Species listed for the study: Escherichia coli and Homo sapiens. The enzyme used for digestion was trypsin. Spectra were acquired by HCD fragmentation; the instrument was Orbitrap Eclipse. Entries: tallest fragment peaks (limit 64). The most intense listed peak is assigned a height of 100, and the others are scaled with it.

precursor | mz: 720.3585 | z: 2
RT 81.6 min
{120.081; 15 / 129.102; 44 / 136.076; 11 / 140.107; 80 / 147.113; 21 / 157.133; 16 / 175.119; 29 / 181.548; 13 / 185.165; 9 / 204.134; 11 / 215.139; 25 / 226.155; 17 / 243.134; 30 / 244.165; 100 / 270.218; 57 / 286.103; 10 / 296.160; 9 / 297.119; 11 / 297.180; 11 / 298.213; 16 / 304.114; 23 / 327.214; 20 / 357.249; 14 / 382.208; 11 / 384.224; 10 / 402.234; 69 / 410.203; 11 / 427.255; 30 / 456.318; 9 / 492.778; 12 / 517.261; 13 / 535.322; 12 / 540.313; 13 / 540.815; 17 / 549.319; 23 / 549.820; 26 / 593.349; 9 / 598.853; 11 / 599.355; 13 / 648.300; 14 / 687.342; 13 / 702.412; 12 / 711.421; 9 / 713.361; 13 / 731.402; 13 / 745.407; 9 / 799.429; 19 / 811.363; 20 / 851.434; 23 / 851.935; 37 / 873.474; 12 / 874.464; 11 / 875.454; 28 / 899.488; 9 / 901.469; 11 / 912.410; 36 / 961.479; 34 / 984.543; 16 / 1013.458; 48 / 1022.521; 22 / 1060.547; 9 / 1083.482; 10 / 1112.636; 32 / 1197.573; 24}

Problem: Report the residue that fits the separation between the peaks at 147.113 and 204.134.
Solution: The gap is 57.021, which matches glycine (G), residue mass 57.021.

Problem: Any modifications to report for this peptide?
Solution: Yes, this peptide carries propionylation on K3.

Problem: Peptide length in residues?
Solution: Peptide length = 12 residues.

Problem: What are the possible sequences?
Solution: LEK[+56.0262]TTYMDPTGK - high, 90%

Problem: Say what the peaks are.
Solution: 129.102: y1-H2O; 136.076: immonium Y; 147.113: y1; 204.134: y2; 215.139: a2; 243.134: b2; 384.224: y4-H2O; 402.234: y4; 427.255: b3; 517.261: y5; 648.300: y6; 811.363: y7; 912.410: y8; 1013.458: y9; 1197.573: y10

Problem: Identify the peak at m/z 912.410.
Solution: Ion: y8. m/z: 912.410. Corresponds to the last 8 residues (TYMDPTGK), charge 1+.

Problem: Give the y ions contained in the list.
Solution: y1, y2, y4, y5, y6, y7, y8, y9 and y10.

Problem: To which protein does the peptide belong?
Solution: ADP-sugar pyrophosphatase (NUDT5, Q9UKK9, Homo sapiens), residues 31 to 42.

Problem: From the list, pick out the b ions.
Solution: b2 and b3.